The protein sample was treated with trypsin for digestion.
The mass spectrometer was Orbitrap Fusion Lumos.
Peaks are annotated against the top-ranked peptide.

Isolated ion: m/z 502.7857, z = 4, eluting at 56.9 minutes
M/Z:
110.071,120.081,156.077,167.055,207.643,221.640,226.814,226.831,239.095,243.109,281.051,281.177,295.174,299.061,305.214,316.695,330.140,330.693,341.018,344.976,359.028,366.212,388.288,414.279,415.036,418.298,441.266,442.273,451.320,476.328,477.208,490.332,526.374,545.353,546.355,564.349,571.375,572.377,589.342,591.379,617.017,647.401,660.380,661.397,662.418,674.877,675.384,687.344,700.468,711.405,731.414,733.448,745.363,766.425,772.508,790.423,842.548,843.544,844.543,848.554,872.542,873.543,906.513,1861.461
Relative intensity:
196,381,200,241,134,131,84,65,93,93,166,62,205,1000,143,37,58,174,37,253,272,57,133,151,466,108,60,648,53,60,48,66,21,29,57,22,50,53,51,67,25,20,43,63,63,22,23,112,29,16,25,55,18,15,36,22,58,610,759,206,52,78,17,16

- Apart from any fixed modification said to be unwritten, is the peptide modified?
  Yes. Mods: a TMTpro tag on the N-terminus and a TMTpro tag on K7.

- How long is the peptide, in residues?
  13 residues in total.

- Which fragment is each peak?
  156.08 y1
243.11 y2
330.14 y3
477.21 y4
687.34 y6
674.88 y10^2
442.27 b1
221.64 b1^2
589.34 b2
295.17 b2^2
660.38 b3
330.69 b3^2
731.41 b4
366.21 b4^2
661.40 b7^2
441.27 b7^3
414.28 a1
591.38 int(TGK[TMTpro])
662.42 int(ATGK[TMTpro])
700.47 int(GK[TMTpro]PL)
110.07 imm(H)
120.08 imm(F)
305.21 whole tag
675.38 y10^2 13C

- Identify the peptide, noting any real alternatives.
  [TMTpro]-HFAATGK[TMTpro]PLFSSH, 99%

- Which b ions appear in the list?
  b1, b2, b3, b4 and b7.

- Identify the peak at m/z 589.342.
  The m/z 589.342 peak is b2, meaning the first 2 residues (HF), charge 1+.

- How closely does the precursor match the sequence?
  We calculate m/z 502.7870, so the error is -2.5 ppm.

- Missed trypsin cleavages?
  No.